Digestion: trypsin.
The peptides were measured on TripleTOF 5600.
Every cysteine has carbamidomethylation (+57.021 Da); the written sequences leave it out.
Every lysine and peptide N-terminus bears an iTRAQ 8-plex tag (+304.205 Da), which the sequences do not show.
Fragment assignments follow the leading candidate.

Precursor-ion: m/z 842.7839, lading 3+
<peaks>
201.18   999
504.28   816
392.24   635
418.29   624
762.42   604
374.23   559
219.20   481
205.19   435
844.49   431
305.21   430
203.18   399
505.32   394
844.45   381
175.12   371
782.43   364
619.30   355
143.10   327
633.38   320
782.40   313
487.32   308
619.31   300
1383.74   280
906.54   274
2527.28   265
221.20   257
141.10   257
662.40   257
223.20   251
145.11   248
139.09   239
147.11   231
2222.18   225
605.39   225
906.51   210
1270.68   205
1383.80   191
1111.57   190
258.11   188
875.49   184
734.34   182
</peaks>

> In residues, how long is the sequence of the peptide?
Residues: 16.

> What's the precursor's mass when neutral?
2525.330 Da, where the mass equals 3 times (m/z − 1.00728).

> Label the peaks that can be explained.
175.12: y1, 504.28: y4, 619.30: y5, 734.34: y6, 392.24: b1, 505.32: b2, 633.38: b3, 762.42: b4, 875.49: b5, 487.32: b2-18, 1111.57: b14-17^2, 605.39: a3, 305.21: tag ion

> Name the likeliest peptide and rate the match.
SIQEIQELDKDDESLR, 99%

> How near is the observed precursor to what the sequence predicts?
The m/z calculates to 842.7884, so the error is -5.4 ppm.

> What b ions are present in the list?
b1, b2, b3, b4 and b5.

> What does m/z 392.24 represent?
m/z 392.24 represents b1, namely the first residue (S), charge 1+.

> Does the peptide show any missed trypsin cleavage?
Yes, 1: after K10.